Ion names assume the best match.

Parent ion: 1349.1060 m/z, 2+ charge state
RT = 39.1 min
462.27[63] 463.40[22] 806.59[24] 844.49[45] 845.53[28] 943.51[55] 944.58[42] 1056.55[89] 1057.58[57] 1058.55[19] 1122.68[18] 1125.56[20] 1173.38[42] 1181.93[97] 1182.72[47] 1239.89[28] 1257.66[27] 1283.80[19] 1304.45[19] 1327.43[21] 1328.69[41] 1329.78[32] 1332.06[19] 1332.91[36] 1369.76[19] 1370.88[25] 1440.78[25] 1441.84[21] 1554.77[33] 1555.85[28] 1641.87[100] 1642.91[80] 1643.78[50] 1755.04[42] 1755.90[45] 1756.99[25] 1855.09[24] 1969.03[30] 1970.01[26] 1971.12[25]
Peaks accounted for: y4 (462.27) | y4 iso1 (463.40) | y7 (806.59) | b7 (844.49) | b7 iso1 (845.53) | b8 (943.51) | b8 iso1 (944.58) | b9 (1056.55) | b9 iso1 (1057.58) | y10 (1122.68) | b10-H2O (1125.56) | y22²⁺ (1181.93) | b11 (1257.66) | b12 (1328.69) | b12 iso1 (1329.78) | y12 (1369.76) | y13 (1440.78) | y13 iso1 (1441.84) | y14 (1554.77) | y14 iso1 (1555.85) | y15 (1641.87) | y15 iso1 (1642.91) | y16 (1755.04) | y16 iso1 (1755.90) | y18 (1969.03) | y18 iso1 (1970.01)
Assignment: (cam)-YDAANHDVISNASC(cam)TTNC(cam)LAPFAK
How sure: 25%
Lower-ranked matches: YD(cam)AANHDVISNASC(cam)TTNC(cam)LAPFAK (confidence 10%)

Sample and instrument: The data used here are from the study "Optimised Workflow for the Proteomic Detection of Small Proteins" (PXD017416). The analysed material came from Bacillus subtilis subsp. subtilis str. 168. Sample details: strain: 168 trp+; material: cells (intracellular proteins); extract: Lys-C digest; method: LTQ Orbitrap Elite, CID. Fragmentation | CID. Fragments were measured at unit resolution, so match them within 0.5 m/z.